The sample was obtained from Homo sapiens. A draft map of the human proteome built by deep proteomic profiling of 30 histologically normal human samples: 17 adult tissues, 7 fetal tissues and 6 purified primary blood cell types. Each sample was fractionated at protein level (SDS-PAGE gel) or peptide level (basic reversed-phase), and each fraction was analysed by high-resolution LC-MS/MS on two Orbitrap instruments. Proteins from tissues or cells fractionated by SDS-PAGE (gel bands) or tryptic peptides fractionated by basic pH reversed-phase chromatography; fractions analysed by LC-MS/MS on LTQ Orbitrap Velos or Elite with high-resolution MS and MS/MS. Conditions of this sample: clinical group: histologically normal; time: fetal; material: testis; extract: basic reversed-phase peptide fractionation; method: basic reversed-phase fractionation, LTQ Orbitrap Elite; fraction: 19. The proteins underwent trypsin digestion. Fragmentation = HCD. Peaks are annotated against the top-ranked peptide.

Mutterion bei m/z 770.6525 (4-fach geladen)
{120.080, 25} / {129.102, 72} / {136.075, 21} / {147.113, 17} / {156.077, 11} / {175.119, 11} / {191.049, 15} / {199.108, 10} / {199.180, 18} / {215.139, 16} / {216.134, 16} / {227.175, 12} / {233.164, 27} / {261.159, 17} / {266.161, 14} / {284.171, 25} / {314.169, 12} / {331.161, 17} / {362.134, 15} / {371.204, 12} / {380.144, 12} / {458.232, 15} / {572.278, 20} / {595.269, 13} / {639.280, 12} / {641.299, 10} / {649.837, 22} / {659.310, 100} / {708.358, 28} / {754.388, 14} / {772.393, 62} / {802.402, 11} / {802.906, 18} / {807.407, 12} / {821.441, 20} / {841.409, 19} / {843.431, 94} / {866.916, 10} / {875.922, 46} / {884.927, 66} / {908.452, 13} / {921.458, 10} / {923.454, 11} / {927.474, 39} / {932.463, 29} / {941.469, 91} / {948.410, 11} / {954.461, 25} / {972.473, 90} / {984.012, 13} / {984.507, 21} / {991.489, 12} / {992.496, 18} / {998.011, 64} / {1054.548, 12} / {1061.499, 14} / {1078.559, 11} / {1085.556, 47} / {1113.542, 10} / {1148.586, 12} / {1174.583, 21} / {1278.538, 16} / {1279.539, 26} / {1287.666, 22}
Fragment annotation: y1 at 147.113, y2 at 284.171, y3 at 371.204, y4 at 458.232, y5 at 572.278, y6 at 659.310, y7 at 772.393, y8 at 843.431, y9 at 972.473, y10 at 1085.556, y20++ at 984.012, b2 at 216.134, b3 at 331.161, b5 at 595.269, b6 at 708.358, b7 at 821.441, b8 at 984.507, b9 at 1113.542, b16++ at 841.409, b17++ at 884.927, b18++ at 941.469, b19++ at 998.011, b20++ at 1054.548, y1-H2O at 129.102, y2-H2O at 266.161, y6-H2O at 641.299, y7-H2O at 754.388, y9-H2O at 954.461, b2-NH3 at 199.108, b17-H2O++ at 875.922, b18-H2O++ at 932.463, int LL-CO at 199.180, int LL at 227.175, int IEA at 314.169, int DTY-H2O at 362.134, int DTY at 380.144, Imm-Y at 136.075
Possible identities:
1. SKDTYLLYEGRGPGGSSLLIEALSNSSHK, probability 99%
Modifications: none | Precursor mass error: +6.1 ppm | Explained intensity: 73% | Backbone bonds with an ion: 20 of 28 | Protein: Translational activator of cytochrome c oxidase 1 (TACO1, Q9BSH4) | Organism: Homo sapiens | Measured neutral mass: 3078.581 Da | Order not fixed by the main ion series: S1-K2, T4-Y5, G10-S16